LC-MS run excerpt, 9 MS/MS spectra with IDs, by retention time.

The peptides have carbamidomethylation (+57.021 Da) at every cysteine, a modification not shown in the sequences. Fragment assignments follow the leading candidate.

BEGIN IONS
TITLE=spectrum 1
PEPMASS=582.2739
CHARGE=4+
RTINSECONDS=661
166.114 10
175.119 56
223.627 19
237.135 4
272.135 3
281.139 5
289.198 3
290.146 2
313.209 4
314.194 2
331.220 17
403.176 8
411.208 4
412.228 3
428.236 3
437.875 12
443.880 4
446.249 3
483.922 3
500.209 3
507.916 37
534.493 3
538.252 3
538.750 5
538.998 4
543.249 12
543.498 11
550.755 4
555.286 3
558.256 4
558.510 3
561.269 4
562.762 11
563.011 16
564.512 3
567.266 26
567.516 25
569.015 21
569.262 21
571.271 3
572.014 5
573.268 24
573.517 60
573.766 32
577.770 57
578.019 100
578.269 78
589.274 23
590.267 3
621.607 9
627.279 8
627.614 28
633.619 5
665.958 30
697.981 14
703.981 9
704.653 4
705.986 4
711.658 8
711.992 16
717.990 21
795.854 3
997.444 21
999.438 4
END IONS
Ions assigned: 175.119 y1 +R, 331.220 y2 +R, 166.114 y2^2, 446.249 y3 +D, 223.627 y3^2, 561.269 y4 +D, 281.139 y4^2, 403.176 y6^2 +ED, 443.880 y10^3, 412.228 b4, 997.444 b11, 507.916 b15^3, 589.274 b17^3 +ED, 627.614 b18^3 +D, 665.958 b19^3 +D, 717.990 b20^3 +R, 313.209 y2-H2O, 314.194 y2-NH3, 428.236 y3-H2O, 272.135 y4-H2O^2, 500.209 y8-H2O^2, 578.269 y9-H2O^2, 577.770 p-H2O^4, 578.019 p-NH3^4
Ranking: {"SAPRPGGGAMDRRPDEDDDRR": "90%"}
Precursor error: +1.6 ppm
Explained intensity: 57%
Observed mass: 2325.066 Da

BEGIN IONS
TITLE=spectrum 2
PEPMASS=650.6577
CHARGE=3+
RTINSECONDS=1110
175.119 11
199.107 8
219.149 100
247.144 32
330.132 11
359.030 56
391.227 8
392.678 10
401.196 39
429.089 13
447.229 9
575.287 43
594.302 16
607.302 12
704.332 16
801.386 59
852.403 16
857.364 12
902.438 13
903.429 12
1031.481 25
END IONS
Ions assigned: 175.119 y1 +R, 447.229 y4 +ANS, 575.287 y5 +Q, 704.332 y6 +E, 801.386 y7 +P, 401.196 y7^2, 902.438 y8 +T, 1031.481 y9 +E, 852.403 y16^2, 247.144 b2 +VF, 392.678 y7-NH3^2, 219.149 a2, 199.107 int(TP)
Ranking: {"VFSEGTKAVETPEQANSR": "90%"}
Precursor error: +1.1 ppm
Explained intensity: 73%
Observed mass: 1948.951 Da

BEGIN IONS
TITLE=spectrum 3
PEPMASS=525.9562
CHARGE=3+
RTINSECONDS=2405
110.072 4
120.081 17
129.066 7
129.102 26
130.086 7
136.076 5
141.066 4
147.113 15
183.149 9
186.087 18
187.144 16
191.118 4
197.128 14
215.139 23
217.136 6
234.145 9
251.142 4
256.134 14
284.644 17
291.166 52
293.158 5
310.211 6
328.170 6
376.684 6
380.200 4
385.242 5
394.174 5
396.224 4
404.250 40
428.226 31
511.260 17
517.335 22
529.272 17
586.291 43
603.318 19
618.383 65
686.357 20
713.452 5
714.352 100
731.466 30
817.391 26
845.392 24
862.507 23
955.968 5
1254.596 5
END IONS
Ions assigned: 147.113 y1 +K, 234.145 y2 +S, 291.166 y3 +G, 404.250 y4 +I, 517.335 y5 +L, 618.383 y6 +T, 731.466 y7 +L, 862.507 y8 +M, 428.226 b4, 529.272 b5 +T, 586.291 b6 +G, 714.352 b7 +Q, 845.392 b8 +M, 129.102 y1-H2O, 130.086 y1-NH3, 713.452 y7-H2O, 120.081 b2-NH3^2, 511.260 b5-H2O, 256.134 b5-H2O^2, 284.644 b6-H2O^2, 686.357 a7, 186.087 int(GQ), 187.144 int(LT-CO), 197.128 int(LT-H2O), 215.139 int(LT), 385.242 int(TLIG)
Ranking: {"RVGDTGQMLTLIGSK": "99%"}
Precursor error: +1.1 ppm
Explained intensity: 83%
Observed mass: 1574.847 Da

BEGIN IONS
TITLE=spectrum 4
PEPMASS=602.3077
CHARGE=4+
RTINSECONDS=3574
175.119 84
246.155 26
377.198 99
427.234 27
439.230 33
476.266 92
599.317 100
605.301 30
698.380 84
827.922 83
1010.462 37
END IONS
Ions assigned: 175.119 y1 +R, 246.155 y2 +A, 377.198 y3 +M, 476.266 y4 +V, 605.301 y5 +E, 1010.462 y8 +EEF, 599.317 b5, 698.380 b6 +V, 827.922 b14^2, 439.230 int(TSIH)
Ranking: {"IVRDDVFTSIHIEEFEVMAR": "90%"}
Precursor error: -1.3 ppm
Explained intensity: 96%
Observed mass: 2405.202 Da

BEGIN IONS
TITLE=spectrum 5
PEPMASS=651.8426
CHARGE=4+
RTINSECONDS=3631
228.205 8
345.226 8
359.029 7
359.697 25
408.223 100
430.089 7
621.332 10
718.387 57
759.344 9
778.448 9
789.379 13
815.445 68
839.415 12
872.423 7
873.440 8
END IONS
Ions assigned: 345.226 y3 +IGR, 621.332 y5 +FE, 718.387 y6 +P, 359.697 y6^2, 815.445 y7 +P, 408.223 y7^2, 759.344 b6, 872.423 b7 +I, 789.379 b13^2
Ranking: {"TWRDAEIGKVYEEVLPPFEIGR": "90%"}
Precursor error: +1.1 ppm
Explained intensity: 85%
Observed mass: 2603.341 Da

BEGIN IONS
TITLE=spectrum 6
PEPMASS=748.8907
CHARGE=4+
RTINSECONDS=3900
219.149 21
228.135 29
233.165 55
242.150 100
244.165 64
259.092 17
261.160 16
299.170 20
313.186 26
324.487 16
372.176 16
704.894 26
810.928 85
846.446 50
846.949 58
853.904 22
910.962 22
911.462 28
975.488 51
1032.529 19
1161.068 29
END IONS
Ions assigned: 244.165 y2 +PK, 704.894 y13^2, 810.928 y15^2 +PD, 846.446 y16^2 +A, 910.962 y17^2 +E, 975.488 y18^2 +E, 1161.068 y21^2 +EEL, 242.150 b3 +ALG, 313.186 b4 +A, 228.135 int(GAV), 233.165 int(FI-CO), 259.092 int(EE), 261.160 int(FI), 372.176 int(IEE), 846.949 y16^2 M+1, 911.462 y17^2 M+1
Ranking: {"ALGAVFIEELEEAPDDRPVVFSAHGVPK": "90%"}
Precursor error: -0.2 ppm
Explained intensity: 87%
Observed mass: 2991.534 Da

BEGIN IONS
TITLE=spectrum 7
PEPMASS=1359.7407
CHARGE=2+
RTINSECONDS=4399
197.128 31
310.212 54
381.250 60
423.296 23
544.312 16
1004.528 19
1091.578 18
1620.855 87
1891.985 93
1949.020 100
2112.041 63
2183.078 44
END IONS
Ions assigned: 1004.528 y10, 1091.578 y11 +S, 1620.855 y16, 1891.985 y19 +PSS, 1949.020 y20 +G, 2112.041 y21 +Y, 2183.078 y22 +A, 423.296 b4, 197.128 int(PV), 310.212 int(LPV), 381.250 int(PVLA), 544.312 int(PVLAY)
Ranking: {"ILPVLAYGPSSPYGVLSTEASVGAITR": "90%"}
Precursor error: +1.1 ppm
Explained intensity: 100%
Observed mass: 2717.467 Da

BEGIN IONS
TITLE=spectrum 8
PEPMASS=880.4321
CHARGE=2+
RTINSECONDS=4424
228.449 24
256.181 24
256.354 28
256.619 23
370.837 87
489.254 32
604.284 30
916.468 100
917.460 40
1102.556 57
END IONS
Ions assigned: 489.254 y3 +QWR, 604.284 y4 +D, 916.468 y7 +AQI, 1102.556 y8 +W
Ranking: {"AALTDWWAQIDQWR": "90%"}
Precursor error: +1.0 ppm
Explained intensity: 49%
Observed mass: 1758.850 Da

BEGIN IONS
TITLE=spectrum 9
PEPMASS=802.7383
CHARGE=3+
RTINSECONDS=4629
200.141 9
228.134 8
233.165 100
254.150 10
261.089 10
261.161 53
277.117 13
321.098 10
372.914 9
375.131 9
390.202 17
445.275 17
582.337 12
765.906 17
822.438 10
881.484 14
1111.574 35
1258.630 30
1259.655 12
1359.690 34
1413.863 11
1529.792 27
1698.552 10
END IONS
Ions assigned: 445.275 y4, 582.337 y5 +H, 881.484 y8 +DAL, 1111.574 y10 +TE, 1258.630 y11 +F, 1359.690 y12 +T, 1529.792 y14 +GL, 261.161 b2 +LF, 390.202 b3 +E, 200.141 y2-H2O, 233.165 a2, 228.134 int(NI), 261.089 int(EM), 277.117 int(FE), 375.131 int(MEN)
Ranking: {"LFEMENIGLTFTEDALHQVAK": "90%"}
Precursor error: -0.3 ppm
Explained intensity: 81%
Observed mass: 2405.193 Da

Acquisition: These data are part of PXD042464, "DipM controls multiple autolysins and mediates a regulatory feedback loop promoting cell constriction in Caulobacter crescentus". Organism: Caulobacter vibrioides. Sample details: strain: NA1000 derivative; material: cells; extract: anti-FLAG co-immunoprecipitation after formaldehyde crosslinking. Digestion enzyme: trypsin. The instrument in this experiment was Q Exactive Plus; ions were fragmented by HCD.